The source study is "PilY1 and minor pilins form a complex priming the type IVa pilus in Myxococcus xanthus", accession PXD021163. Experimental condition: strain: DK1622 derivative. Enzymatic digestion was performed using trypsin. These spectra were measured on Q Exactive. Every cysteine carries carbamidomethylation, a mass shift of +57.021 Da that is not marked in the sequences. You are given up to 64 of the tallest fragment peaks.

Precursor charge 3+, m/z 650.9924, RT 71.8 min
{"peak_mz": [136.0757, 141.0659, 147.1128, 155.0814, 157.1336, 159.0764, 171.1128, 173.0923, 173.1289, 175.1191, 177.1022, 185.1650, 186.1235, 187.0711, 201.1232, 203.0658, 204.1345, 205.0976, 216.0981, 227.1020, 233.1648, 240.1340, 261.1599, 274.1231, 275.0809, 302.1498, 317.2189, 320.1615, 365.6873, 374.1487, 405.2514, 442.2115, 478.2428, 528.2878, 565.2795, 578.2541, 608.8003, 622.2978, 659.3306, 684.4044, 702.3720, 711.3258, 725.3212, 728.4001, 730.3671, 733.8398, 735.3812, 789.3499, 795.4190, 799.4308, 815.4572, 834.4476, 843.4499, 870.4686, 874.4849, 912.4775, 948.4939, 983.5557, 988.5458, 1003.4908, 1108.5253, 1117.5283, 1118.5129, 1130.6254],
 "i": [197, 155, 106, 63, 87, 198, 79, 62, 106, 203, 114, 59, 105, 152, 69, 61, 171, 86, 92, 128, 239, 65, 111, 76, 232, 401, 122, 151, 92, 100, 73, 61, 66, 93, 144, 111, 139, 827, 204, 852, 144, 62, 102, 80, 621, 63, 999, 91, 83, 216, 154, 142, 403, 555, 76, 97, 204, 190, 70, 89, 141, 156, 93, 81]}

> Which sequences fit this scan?
ARGATAMAICNVIGSAMTR (confident)

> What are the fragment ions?
| m/z | ion |
|---|---|
| 175.1191 | y1+ |
| 216.0981 | int(GSA) |
| 274.1231 | int(AMA) |
| 365.6873 | b8++ |
| 374.1487 | int(CNV) |
| 478.2428 | y4+ |
| 528.2878 | b6+ |
| 565.2795 | y5+ |
| 608.8003 | b12++ |
| 622.2978 | y6+ |
| 659.3306 | b7+ |
| 702.3720 | a8+ |
| 730.3671 | b8+ |
| 735.3812 | y7+ |
| 815.4572 | a9+ |
| 834.4476 | y8+ |
| 843.4499 | b9+ |
| 948.4939 | y9+ |
| 1003.4908 | b10+ |
| 1108.5253 | y10+ |
| 1117.5283 | b11+ |
Looks chimeric with: ATFIADPEGIIR/2 at m/z 651.86, with b2+ 173.0923, b3+ 320.1615, y6+ 684.4044, y7+ 799.4308, y8+ 870.4686, y9+ 983.5557, y10+ 1130.6254